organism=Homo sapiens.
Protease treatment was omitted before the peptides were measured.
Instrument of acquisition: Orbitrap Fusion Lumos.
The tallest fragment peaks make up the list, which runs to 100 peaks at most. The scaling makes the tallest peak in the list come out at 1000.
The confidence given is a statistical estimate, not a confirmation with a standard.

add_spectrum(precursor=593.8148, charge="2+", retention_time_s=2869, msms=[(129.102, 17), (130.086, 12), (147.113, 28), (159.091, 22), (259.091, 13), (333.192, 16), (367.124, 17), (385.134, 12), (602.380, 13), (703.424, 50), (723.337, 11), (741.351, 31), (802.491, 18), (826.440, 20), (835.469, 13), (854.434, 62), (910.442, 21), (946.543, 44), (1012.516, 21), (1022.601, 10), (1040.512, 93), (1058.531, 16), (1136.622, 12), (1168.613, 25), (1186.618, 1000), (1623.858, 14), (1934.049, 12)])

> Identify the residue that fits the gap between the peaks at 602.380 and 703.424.
The gap equals 101.044 and corresponds to threonine (T), which has a residue mass of 101.048.

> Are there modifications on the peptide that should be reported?
Yes. On the peptide: cyclisation to pyroglutamate on the N-terminus.

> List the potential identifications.
  (-17.03)-QEGSVTRLWK (99%)

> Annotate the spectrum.
147.113 y1 +K, 333.192 y2 +W, 602.380 y4 +RL, 703.424 y5 +T, 802.491 y6 +V, 946.543 y8 +GS, 385.134 b4, 741.351 b7 +VTR, 854.434 b8 +L, 1040.512 b9 +W, 129.102 y1-H2O, 130.086 y1-NH3, 367.124 b4-H2O, 723.337 b7-H2O, 826.440 a8, 1012.516 a9, 1186.618 prec, 159.091 W immonium

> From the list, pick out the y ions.
y1, y2, y4, y5, y6 and y8.

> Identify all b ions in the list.
b4, b7, b8 and b9.

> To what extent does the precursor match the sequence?
We calculate m/z 593.8144, so the error is +0.7 ppm.